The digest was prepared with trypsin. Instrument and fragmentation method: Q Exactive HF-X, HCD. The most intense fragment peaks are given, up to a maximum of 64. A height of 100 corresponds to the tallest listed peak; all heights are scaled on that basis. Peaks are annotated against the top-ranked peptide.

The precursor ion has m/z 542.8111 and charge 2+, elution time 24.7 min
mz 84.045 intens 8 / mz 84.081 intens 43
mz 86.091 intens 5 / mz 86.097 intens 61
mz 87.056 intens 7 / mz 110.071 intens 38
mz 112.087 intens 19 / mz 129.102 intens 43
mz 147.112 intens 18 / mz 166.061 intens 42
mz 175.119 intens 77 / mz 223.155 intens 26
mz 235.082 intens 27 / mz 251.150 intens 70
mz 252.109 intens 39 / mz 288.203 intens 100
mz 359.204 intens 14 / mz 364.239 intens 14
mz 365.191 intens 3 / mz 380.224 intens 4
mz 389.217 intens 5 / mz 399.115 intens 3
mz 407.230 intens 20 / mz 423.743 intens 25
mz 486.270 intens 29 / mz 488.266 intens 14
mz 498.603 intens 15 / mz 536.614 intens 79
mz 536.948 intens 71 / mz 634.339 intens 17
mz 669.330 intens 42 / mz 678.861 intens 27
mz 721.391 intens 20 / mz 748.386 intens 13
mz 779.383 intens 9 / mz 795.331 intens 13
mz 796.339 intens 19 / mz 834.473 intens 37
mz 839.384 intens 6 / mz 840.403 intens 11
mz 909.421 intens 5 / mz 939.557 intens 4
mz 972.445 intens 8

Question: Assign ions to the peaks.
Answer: 147.112 y1 | 407.230 y3 | 721.391 y6 | 834.473 y7 | 486.270 y8++ | 251.150 b2 | 364.239 b3 | 129.102 y1-H2O | 389.217 y3-H2O | 223.155 a2 | 84.045 imm E-H2O | 84.081 imm K-NH3 | 86.097 imm L/I | 110.071 imm H

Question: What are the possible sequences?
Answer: IHIGEKPYK (good)